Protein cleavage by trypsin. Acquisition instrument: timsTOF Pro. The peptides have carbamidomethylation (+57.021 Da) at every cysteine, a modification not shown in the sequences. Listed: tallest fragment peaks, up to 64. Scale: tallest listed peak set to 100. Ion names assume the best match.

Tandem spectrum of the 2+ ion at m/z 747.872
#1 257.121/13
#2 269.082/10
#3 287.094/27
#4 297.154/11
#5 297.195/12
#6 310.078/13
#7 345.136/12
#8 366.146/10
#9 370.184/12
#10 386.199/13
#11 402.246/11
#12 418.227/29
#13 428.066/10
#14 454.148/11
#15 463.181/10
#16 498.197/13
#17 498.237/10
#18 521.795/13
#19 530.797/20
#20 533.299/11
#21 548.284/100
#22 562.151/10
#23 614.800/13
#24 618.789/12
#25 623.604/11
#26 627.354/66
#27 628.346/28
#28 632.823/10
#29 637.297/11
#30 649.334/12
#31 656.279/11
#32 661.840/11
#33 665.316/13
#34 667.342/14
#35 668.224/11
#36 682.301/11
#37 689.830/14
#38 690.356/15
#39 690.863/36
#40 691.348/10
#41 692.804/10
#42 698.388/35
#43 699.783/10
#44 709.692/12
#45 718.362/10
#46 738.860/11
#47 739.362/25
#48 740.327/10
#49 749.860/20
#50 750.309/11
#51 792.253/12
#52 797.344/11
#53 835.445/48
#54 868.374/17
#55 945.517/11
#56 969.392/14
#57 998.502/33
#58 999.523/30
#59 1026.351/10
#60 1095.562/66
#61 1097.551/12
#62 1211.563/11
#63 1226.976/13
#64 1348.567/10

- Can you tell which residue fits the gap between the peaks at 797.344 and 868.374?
  Difference 71.030, in line with alanine (A) (residue mass 71.037).

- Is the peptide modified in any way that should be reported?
  None to report.

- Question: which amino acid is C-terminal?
  Arginine, written R.

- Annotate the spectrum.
  402.246 (y3 +QVR); 627.354 (y5 +PQ); 698.388 (y6 +A); 835.445 (y7 +H); 418.227 (y7^2+); 998.502 (y8 +Y); 1095.562 (y9 +P); 548.284 (y9^2+); 661.840 (y11^2+ +NI); 690.356 (y12^2+ +G); 287.094 (b3 +DGN); 797.344 (b7); 868.374 (b8 +A); 269.082 (b3-18); 738.860 (precursor-18^2+); 739.362 (precursor-17^2+); 257.121 (int(QQ)); 297.154 (int(APQ))

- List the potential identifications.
  DGNIPYHAPQQVR
How sure: confident

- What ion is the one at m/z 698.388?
  At m/z 698.388 the ion is y6, which denotes the last 6 residues (APQQVR), charge 1+.

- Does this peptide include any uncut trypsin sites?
  None were missed.

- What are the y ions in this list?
  y3, y5, y6, y7, y8, y9, y11 and y12.

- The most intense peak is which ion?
  That's y9^2+ at m/z 548.284, in other words the last 9 residues (PYHAPQQVR), charge 2+.